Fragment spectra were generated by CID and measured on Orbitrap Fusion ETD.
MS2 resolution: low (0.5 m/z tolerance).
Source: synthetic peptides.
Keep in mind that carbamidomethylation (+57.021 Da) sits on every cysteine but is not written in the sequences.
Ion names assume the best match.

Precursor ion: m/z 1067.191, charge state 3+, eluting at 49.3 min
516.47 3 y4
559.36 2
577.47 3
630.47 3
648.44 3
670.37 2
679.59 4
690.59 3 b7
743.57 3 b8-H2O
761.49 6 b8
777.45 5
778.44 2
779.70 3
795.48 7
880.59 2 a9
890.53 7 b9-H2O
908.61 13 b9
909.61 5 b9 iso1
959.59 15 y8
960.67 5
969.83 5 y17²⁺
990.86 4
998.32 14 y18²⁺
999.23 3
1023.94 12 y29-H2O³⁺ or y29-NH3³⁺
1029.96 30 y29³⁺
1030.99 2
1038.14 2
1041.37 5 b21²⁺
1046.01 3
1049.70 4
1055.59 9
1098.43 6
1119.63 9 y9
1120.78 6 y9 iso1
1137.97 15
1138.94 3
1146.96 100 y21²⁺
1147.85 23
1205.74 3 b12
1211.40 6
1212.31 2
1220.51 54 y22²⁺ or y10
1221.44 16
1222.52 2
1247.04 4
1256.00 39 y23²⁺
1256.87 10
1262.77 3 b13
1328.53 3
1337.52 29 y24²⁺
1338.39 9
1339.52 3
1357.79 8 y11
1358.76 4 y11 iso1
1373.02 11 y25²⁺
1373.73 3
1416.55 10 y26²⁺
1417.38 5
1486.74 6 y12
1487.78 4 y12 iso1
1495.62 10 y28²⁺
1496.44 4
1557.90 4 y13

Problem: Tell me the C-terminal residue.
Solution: The residue is arginine (R).

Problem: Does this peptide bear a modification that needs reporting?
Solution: No.

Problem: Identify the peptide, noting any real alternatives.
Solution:
* IPGTSAYAFPSLGPVALAEHTCPCGEVLER: 0.99

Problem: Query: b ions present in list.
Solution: b7, b8, b9, b12, b13 and b21.

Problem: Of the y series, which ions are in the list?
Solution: y4, y8, y9, y11, y12, y13, y17, y18, y21, y23, y24, y25, y26, y28 and y29.